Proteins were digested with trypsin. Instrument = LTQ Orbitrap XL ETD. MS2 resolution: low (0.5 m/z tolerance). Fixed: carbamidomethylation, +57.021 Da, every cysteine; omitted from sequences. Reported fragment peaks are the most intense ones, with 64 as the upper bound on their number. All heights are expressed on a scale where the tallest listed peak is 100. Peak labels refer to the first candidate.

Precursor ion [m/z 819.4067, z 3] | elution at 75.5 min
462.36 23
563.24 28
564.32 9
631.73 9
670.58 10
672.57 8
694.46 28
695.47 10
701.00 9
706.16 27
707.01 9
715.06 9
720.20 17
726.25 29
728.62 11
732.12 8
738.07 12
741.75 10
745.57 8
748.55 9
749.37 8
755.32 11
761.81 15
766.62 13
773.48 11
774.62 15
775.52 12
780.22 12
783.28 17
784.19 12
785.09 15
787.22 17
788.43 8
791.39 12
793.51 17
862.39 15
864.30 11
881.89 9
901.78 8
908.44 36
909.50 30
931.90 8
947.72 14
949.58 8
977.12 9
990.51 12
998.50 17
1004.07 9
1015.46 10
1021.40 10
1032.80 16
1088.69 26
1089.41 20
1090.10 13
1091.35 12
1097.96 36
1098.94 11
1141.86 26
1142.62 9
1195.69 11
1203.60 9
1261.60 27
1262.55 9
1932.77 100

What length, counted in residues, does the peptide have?
Length: 22 residues.

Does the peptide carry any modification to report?
No reportable modification.

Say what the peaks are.
462.36 is y4 | 563.24 is y5 +T | 694.46 is y6 +M | 793.51 is y7 +V | 908.44 is y8 +D | 1021.40 is y9 +I | 1195.69 is y11 +SS | 862.39 is b7 | 990.51 is b8 +Q | 1261.60 is b11 +TGI | 631.73 is b11²⁺ | 881.89 is b16²⁺ | 947.72 is b17²⁺ +M | 1141.86 is b21²⁺ | 1097.96 is b20²⁺ or y20²⁺ | 564.32 is y5 13C | 695.47 is y6 13C | 1262.55 is b11 13C

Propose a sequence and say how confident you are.
1) VYPEEMIQTGISSIDVMTSISR - 99%

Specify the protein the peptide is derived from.
Vacuolar proton pump subunit B (C3747_334g26, A0A2V2V666), residues 154 to 175 (shared; other genes: 2).

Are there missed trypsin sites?
Missed cleavages: none.